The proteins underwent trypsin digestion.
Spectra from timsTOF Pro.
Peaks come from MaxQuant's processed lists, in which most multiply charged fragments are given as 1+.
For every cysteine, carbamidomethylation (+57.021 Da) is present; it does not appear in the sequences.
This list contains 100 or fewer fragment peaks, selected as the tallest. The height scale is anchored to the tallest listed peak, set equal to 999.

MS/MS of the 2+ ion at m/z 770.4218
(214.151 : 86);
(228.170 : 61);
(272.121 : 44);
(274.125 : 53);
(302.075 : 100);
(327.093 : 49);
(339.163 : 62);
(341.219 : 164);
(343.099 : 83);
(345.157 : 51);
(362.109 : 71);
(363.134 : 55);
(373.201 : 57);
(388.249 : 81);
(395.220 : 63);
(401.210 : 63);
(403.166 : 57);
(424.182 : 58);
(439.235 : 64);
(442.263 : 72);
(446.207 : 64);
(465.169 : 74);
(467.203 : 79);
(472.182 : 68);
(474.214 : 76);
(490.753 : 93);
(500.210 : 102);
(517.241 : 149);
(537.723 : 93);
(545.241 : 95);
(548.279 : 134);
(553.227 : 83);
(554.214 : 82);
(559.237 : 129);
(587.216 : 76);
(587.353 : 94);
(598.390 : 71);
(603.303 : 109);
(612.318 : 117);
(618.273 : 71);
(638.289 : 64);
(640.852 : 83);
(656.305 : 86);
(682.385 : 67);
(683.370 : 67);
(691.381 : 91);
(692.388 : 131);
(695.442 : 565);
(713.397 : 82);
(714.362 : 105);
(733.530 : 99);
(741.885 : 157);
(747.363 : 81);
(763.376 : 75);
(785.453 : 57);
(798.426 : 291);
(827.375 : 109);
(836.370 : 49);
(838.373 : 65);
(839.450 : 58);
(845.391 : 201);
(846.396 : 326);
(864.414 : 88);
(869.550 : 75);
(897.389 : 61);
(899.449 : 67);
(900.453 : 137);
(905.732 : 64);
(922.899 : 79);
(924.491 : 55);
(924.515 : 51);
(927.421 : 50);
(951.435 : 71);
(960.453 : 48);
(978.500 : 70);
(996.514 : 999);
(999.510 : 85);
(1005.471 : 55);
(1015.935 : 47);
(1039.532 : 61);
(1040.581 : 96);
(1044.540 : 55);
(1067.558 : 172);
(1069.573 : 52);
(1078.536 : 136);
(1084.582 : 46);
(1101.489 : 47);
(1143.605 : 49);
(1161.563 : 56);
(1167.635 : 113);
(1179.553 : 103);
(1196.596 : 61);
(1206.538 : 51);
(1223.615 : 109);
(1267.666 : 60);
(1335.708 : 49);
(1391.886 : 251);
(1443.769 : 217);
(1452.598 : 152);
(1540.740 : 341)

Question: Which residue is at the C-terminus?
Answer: K, lysine.

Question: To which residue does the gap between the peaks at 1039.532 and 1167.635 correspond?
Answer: A gap of 128.103 fits lysine (K), residue mass 128.095.

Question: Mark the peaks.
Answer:
| m/z | ion |
|---|---|
| 373.201 | b4 |
| 388.249 | y4 |
| 598.390 | y6 |
| 603.303 | b12-18^2+ |
| 612.318 | b12^2+ |
| 640.852 | y12^2+ |
| 682.385 | y13-18^2+ |
| 691.381 | y13^2+ |
| 695.442 | y7 |
| 827.375 | b8-18 |
| 845.391 | b8 |
| 924.515 | y9 |
| 1039.532 | y10 |
| 1167.635 | y11 |
| 1223.615 | b12 |

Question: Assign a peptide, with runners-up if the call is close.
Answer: ASTLKDNDPPIAVAK
Assignment confidence: firm, 99%
Lower-ranked matches: none found

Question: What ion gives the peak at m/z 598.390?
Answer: Peak at m/z 598.390, assigned y6: the last 6 residues (PIAVAK), charge 1+.

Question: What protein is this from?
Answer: Protein disulfide-isomerase A4 (Pdia4, P08003), residues 98 to 112.

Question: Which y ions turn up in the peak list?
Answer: y4, y6, y7, y9, y10, y11, y12 and y13.

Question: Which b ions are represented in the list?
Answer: b4, b8 and b12.